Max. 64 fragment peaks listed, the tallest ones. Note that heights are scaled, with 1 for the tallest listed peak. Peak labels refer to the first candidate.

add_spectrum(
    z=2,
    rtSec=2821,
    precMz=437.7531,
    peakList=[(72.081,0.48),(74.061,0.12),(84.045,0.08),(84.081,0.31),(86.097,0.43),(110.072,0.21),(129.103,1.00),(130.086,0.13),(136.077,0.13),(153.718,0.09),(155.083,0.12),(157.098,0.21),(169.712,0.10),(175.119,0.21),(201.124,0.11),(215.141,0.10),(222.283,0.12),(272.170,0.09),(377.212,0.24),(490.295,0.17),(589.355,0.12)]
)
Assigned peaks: 175.119 [y1], 377.212 [y3], 490.295 [y4], 589.355 [y5], 157.098 [b2], 129.103 [a2], 72.081 [immonium V], 74.061 [immonium T], 84.045 [immonium E-H2O], 86.097 [immonium L/I]
Peptide matches:
- GVEVLTTR, probability 99%
Modified residues: none | Calculated mass: 873.4920 Da | Matched intensity: 67% | Protein's organism: Streptococcus pneumoniae

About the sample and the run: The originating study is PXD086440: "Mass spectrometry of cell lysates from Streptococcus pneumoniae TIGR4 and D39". The study covers Streptococcus pneumoniae TIGR4 and Streptococcus pneumoniae D39. Conditions of this sample: strain: D39; genotype: wild type; material: cell lysate; extract: size-exclusion fractions 4-5, >10 kDa, SDS-PAGE band. The peptides come from proteins digested with trypsin. Measured on Q Exactive HF (HCD).